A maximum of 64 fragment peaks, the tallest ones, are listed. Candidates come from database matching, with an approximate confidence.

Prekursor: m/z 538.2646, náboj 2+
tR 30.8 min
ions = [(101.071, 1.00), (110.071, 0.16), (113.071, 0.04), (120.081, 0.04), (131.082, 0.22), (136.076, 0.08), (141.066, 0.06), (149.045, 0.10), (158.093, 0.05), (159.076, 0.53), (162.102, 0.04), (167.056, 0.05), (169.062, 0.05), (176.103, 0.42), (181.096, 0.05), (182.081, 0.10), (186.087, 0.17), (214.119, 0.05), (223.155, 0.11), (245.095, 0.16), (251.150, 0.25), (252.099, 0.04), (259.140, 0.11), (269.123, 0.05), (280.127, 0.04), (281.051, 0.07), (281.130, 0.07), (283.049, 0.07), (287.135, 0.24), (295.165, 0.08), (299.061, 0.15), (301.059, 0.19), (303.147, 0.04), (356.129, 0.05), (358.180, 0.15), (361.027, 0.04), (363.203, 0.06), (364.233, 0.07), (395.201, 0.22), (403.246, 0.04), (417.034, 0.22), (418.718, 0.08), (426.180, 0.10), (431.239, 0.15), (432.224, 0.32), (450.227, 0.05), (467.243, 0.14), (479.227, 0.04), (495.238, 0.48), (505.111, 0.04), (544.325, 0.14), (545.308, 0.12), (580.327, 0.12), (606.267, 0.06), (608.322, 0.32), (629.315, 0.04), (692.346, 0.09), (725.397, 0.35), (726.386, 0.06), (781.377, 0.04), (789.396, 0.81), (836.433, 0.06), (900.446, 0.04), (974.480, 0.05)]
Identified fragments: y1 +Y at 182.081, y2 +I at 295.165, y3 +H at 432.224, y4 +I at 545.308, y5 +M(ox) at 692.346, y6 +P at 789.396, y6^2 at 395.201, y8 +GQ at 974.480, b2 +TG at 159.076, b3 +Q at 287.135, y6-CH4SO at 725.397, y6-CH4SO^2 at 363.203, y8-NH3^2 at 479.227, b2-H2O at 141.066, b3-H2O at 269.123, a2 at 131.082, a3 at 259.140, PM(ox)I internal at 358.180, IHI internal at 364.233, PM(ox)IH internal at 495.238, PM(ox)IHI internal at 608.322, Q immonium at 101.071, H immonium at 110.071, Y immonium at 136.076
Candidate: TGQPM(ox)IHIY 99%
Formula: C48H74N12O14S
Explained intensity: 61%
Bond coverage: 8 of 8
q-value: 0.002
Source protein: RNA-binding protein EWS (EWSR1, Q01844)
Position in protein: 393-401
Neutral mass: 1074.515 Da

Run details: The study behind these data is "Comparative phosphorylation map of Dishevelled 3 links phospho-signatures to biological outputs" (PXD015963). This one is from Homo sapiens. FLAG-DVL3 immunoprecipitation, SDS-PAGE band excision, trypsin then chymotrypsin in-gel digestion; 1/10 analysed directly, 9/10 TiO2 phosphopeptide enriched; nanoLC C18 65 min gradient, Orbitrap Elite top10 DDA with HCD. Experimental condition: strain: HEK293T; material: cells, anti-FLAG immunoprecipitate (DVL3 gel band); genotype: FLAG-DVL3 overexpression; treatment: control (empty vector pcDNA3); extract: unenriched digest. Digestion: trypsin. The measurements used LTQ Orbitrap Elite as the mass spectrometer and HCD for fragmentation.